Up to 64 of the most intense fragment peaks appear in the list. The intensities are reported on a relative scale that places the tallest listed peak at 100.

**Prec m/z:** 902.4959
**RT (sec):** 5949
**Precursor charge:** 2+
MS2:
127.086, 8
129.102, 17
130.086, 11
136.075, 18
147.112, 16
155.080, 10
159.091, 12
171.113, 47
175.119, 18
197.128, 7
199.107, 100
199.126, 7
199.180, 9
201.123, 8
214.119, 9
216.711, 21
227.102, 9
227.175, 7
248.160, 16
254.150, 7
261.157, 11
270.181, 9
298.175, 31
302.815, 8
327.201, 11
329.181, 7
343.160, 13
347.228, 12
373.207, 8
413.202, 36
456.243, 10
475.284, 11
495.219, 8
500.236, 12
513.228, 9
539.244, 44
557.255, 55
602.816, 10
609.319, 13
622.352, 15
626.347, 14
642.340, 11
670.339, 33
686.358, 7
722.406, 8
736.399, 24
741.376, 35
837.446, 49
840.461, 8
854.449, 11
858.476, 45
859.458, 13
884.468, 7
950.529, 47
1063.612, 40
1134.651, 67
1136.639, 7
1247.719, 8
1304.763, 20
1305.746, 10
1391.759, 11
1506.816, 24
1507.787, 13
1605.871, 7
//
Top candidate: [Delta:H(2)C(2)]-TAVDSGIALLTNFQVTK (prob. 90%)
Mods: an acetaldehyde adduct on the N-terminus
Error: -0.3 ppm
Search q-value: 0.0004
Organism: Mus musculus
Order not fixed by the main ion series: T1-A2
Explained peaks:
  129.102 y1-H2O
  130.086 y1-NH3
  147.112 y1
  171.113 a2
  199.107 b2
  199.180 internal LL-CO
  201.123 internal VT
  227.175 internal LL
  248.160 y2
  270.181 a3
  298.175 b3
  329.181 internal LTN
  347.228 y3
  413.202 b4
  475.284 y4
  500.236 b5
  539.244 b6-H2O
  557.255 b6
  622.352 y5
  642.340 a7
  670.339 b7
  736.399 y6
  741.376 b8
  837.446 y7
  854.449 b9
  950.529 y8
  1063.612 y9
  1134.651 y10
  1247.719 y11
  1304.763 y12
  1506.816 y14
  1605.871 y15

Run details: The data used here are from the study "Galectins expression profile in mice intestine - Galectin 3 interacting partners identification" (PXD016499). Species: Mus musculus. The sample: strain: C57BL/6; material: jejunum enterocytes. Cleavage enzyme: trypsin. Ions fragmented via HCD.